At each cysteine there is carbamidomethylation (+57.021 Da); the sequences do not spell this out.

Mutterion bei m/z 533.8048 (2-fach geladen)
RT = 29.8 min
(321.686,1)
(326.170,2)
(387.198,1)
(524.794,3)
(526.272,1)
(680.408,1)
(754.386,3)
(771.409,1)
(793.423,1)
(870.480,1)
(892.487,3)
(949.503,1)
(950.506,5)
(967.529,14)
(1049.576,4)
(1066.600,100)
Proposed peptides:
#1 VPVEVRPDR | 0.99
Monoisotopic mass: 1065.5931 Da
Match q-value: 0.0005
Protein's organism: Caulobacter vibrioides
Neutral mass: 1065.595 Da
Peptide ends: one end was not made by the enzyme
Explained peaks:
(321.686,1) "y5++"
(326.170,2) "internal PVE"
(387.198,1) "y3"
(524.794,3) "precursor-H2O++"
(526.272,1) "y4-NH3"
(680.408,1) "b6"
(754.386,3) "y6-NH3"
(771.409,1) "y6"
(793.423,1) "?"
(870.480,1) "y7"
(892.487,3) "b8"
(949.503,1) "?"
(950.506,5) "y8-NH3"
(967.529,14) "y8"
(1049.576,4) "?"
(1066.600,100) "precursor"

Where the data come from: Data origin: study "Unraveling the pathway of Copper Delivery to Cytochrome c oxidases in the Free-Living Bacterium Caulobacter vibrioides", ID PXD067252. The sample originates from Caulobacter vibrioides NA1000. Recorded for this sample: strain: NA1000; material: whole cells. Proteolysis: trypsin. The experiment used timsTOF Pro as its mass spectrometer.